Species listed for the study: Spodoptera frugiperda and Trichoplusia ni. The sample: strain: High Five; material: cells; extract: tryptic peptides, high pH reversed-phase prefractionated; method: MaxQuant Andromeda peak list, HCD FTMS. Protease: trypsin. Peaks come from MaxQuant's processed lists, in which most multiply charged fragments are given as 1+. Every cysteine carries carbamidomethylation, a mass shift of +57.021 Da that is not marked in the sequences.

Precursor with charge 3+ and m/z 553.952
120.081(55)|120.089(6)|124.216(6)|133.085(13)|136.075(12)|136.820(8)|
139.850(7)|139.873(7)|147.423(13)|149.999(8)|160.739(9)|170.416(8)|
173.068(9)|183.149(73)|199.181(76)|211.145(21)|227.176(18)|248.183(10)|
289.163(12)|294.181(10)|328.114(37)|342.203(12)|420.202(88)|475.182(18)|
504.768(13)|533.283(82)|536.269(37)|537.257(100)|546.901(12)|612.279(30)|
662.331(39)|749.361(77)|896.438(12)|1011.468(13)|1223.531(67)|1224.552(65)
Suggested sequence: LIPLPDDFSELMNR [99%]
Bonds covered: 9 of 13
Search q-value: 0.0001
Source protein: E3 ubiquitin-protein ligase (LOC113500132, A0A7E5W7Z3)
Location: 1623-1636
Neutral mass: 1658.834 Da
Residues whose order the peaks leave open: P3-L4, P5-D6, N13-R14
Assigned peaks: 289.16 = y2 +NR; 420.20 = y3 +M; 533.28 = y4 +L; 662.33 = y5 +E; 749.36 = y6 +S; 896.44 = y7 +F; 1011.47 = y8 +D; 1223.53 = y10 +PD; 612.28 = y10++; 227.18 = b2 +LI; 199.18 = a2; 183.15 = int(IP-CO); 211.15 = int(IP); 328.11 = int(PDD); 475.18 = int(PDDF); 120.08 = Imm-F